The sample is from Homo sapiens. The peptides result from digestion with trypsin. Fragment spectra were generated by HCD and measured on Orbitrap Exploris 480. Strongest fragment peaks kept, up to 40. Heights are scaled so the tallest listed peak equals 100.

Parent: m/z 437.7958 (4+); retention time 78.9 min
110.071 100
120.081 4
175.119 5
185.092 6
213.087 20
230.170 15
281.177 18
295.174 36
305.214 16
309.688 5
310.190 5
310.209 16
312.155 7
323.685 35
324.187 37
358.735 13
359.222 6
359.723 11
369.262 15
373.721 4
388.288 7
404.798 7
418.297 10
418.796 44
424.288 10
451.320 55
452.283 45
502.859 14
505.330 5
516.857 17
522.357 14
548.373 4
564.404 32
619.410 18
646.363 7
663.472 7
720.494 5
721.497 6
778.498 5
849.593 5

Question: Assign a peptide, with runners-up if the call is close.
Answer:
1. (tmtpro)-K(tmtpro)VPVPPAK(tmtpro) (90%)

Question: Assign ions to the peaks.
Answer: 305.214 (whole tag), 310.209 (y3++), 358.735 (y4++), 369.262 (b1++), 418.796 (b2++), 451.320 (y1), 505.330 (y2-NH3), 516.857 (b4++), 522.357 (y2), 619.410 (y3)

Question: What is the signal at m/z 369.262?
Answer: The peak at m/z 369.262 is assigned to b1++, which represents the first residue (K), charge 2+.